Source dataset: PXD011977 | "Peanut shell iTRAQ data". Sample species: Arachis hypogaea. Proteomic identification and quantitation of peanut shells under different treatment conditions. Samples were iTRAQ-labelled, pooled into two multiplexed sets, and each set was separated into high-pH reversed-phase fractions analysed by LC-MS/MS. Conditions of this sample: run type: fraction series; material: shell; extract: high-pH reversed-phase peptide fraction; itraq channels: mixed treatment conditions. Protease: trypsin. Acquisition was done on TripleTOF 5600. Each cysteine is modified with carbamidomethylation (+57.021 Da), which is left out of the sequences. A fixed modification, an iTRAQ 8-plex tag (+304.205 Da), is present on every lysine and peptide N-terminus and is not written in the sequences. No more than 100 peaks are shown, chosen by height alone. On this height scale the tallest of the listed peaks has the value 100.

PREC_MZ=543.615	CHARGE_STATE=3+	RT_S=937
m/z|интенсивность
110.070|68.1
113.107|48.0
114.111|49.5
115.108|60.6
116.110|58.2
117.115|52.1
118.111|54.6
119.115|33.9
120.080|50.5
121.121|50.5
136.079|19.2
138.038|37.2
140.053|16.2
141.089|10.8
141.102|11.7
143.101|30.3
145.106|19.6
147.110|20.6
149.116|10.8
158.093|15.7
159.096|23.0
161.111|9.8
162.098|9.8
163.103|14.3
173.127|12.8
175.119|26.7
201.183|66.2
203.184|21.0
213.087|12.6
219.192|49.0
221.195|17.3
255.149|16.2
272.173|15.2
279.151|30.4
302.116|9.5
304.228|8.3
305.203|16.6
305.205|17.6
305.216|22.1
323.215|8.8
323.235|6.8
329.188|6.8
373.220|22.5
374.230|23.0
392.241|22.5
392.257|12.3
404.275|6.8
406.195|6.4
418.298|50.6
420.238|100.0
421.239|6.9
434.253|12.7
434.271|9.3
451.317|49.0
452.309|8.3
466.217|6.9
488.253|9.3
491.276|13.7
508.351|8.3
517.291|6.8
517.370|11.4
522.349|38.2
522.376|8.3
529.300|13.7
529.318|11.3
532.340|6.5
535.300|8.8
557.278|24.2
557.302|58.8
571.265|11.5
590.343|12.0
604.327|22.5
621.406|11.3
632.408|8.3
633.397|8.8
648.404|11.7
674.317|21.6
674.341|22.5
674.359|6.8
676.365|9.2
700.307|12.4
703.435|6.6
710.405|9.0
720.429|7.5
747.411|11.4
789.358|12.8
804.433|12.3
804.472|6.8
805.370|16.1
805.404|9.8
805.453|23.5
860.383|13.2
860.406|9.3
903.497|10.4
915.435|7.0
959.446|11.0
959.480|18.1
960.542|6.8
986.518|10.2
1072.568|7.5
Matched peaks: 110.07 -> immonium H | 113.11 -> tag reporter | 114.11 -> tag reporter | 115.11 -> tag reporter | 116.11 -> tag reporter | 117.12 -> tag reporter | 118.11 -> tag reporter | 119.12 -> tag reporter | 121.12 -> tag reporter | 158.09 -> y1-NH3 | 175.12 -> y1 | 255.15 -> y2-NH3 | 272.17 -> y2 | 279.15 -> b2²⁺ | 373.22 -> y3 | 392.24 -> a1 | 420.24 -> b1 | 421.24 -> b1 13C | 488.25 -> y4 | 529.30 -> a2 | 557.30 -> b2 | 674.32 -> y5 | 789.36 -> y6 | 860.38 -> y7 | 959.45 -> y8
First choice: DHIVADWDTPR (99%)
Molecular formula: C65[13C]7H109N20[15N]O22
Monoisotopic mass: 1627.8261 Da
Matched intensity: 42%
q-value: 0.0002
Order not shown by the fragments: none